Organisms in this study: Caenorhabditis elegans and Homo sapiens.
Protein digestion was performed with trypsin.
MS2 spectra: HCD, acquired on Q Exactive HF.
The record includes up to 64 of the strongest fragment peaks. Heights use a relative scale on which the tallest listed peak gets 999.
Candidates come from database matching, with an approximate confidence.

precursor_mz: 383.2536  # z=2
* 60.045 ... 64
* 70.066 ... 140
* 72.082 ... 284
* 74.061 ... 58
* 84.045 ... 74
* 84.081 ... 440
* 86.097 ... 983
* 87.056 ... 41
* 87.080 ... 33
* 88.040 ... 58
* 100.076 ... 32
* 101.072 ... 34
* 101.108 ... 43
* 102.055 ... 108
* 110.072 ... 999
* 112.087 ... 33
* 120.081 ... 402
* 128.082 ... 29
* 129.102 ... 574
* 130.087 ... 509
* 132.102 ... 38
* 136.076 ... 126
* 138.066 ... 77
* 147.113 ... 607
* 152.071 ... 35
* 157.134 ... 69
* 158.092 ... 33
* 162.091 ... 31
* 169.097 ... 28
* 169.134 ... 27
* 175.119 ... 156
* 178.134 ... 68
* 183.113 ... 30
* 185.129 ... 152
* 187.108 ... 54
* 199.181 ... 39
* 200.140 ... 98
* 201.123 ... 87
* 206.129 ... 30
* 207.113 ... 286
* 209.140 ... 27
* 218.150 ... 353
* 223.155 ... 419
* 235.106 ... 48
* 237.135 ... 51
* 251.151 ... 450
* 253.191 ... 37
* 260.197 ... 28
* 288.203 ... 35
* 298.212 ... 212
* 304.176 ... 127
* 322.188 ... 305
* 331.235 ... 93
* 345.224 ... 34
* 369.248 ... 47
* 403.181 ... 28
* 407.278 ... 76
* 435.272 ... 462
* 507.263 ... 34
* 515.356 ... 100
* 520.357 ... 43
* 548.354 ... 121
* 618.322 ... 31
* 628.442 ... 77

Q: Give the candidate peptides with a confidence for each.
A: HLALIAK (prob. 0.99)

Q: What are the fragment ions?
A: 147.11 [y(1)], 218.15 [y(2)], 331.24 [y(3)], 515.36 [y(5)], 628.44 [y(6)], 251.15 [b(2)], 322.19 [b(3)], 435.27 [b(4)], 548.35 [b(5)], 129.10 [y(1)-18], 130.09 [y(1)-17], 200.14 [y(2)-18], 201.12 [y(2)-17], 304.18 [b(3)-18], 223.16 [a(2)], 407.28 [a(4)], 520.36 [a(5)], 157.13 [int. LA-28], 185.13 [int. LA], 298.21 [int. LAL], 369.25 [int. ALIA], 84.08 [immonium K-17], 86.10 [immonium L/I], 101.11 [immonium K], 110.07 [immonium H]

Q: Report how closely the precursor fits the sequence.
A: Compared with the calculated m/z (383.2527), the error amounts to +2.3 ppm.